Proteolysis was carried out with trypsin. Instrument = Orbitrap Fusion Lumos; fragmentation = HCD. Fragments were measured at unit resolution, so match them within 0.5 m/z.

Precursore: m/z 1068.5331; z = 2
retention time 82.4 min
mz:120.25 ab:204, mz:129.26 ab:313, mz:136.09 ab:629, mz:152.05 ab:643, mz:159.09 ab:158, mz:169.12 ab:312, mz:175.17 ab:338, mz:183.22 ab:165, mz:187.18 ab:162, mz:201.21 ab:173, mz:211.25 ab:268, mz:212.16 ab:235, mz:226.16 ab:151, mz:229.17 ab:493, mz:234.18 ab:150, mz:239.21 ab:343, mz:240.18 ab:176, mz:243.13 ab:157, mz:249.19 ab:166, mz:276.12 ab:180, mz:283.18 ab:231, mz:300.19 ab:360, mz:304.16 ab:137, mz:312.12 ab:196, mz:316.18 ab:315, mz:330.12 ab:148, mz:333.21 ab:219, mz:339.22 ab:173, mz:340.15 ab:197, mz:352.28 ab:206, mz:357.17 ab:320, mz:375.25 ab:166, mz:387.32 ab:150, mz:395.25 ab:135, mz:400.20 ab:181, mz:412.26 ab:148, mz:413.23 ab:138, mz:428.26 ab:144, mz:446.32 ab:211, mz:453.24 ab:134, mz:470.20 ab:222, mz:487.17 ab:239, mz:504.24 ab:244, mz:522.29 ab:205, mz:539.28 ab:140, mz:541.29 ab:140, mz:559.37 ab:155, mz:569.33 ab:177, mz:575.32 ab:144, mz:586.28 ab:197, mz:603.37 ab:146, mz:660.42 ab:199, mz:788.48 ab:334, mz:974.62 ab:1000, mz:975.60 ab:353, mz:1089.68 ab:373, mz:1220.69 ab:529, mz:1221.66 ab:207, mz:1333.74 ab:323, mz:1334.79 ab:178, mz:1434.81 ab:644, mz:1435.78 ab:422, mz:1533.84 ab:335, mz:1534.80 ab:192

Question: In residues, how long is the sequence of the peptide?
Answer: Its length is 20 residues.

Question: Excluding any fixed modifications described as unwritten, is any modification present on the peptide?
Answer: Yes, as follows: oxidation on M5.

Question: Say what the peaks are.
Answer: {"175.17": "y1", "333.21": "y3", "446.32": "y4", "559.37": "y5", "660.42": "y6", "788.48": "y8", "974.62": "y9", "1089.68": "y10", "1220.69": "y11", "1333.74": "y12", "1434.81": "y13", "1533.84": "y14", "229.17": "b2", "300.19": "b3", "357.17": "b4", "504.24": "b5", "603.37": "b6", "316.18": "y3-NH3", "428.26": "y4-H2O", "211.25": "b2-H2O", "283.18": "b3-NH3", "339.22": "b4-H2O", "340.15": "b4-NH3", "487.17": "b5-NH3", "586.28": "b6-NH3", "201.21": "a2", "575.32": "a6", "159.09": "imm W", "975.60": "y9 isotope", "1221.66": "y11 isotope", "1334.79": "y12 isotope", "1435.78": "y13 isotope", "1534.80": "y14 isotope"}

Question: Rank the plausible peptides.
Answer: NNAGM[+15.9949]VVTLMDWGATLLSAR (prob. 99%)

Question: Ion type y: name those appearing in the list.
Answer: y1, y3, y4, y5, y6, y8, y9, y10, y11, y12, y13 and y14.

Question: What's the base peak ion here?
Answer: m/z 974.62 is identified as y9, representing the last 9 residues (WGATLLSAR), charge 1+.

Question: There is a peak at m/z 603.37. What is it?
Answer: It is b6 at m/z 603.37: the first 6 residues (NNAGMV), charge 1+.

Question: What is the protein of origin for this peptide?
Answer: Aldose 1-epimerase (galM, P0A9C3), residues 22 to 41.